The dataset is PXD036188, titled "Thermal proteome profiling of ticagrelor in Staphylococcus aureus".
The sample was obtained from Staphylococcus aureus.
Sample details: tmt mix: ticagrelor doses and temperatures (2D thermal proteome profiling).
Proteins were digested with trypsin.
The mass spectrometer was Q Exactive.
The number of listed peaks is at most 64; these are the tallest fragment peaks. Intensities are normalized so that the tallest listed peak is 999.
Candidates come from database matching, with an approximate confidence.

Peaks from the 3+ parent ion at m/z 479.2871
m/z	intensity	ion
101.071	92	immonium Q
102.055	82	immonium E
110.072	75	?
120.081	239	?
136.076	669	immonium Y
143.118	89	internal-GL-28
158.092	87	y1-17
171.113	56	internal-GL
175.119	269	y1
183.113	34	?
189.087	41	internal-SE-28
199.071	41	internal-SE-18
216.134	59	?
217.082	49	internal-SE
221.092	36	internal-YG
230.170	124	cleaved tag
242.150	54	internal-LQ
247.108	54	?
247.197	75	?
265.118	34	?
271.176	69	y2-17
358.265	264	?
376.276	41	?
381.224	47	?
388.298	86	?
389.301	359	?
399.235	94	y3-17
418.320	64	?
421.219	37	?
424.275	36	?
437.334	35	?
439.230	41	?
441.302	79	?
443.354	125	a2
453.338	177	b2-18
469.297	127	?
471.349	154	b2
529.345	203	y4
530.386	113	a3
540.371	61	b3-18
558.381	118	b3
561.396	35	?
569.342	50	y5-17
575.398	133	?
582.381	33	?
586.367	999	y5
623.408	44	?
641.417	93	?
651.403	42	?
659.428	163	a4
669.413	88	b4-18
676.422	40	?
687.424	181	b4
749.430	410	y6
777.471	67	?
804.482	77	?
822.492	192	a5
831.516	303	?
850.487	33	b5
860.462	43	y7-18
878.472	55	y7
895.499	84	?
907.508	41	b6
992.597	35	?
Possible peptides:
- K(tmt)LSEYGLQLR - tentative
- (tmt)-KLSEYGLQLR - doubtful
Protein match: Small ribosomal subunit protein uS4 (rpsD, P66562) | Residues: 43-52 | Species: Staphylococcus aureus | Measured neutral mass: 1434.839 Da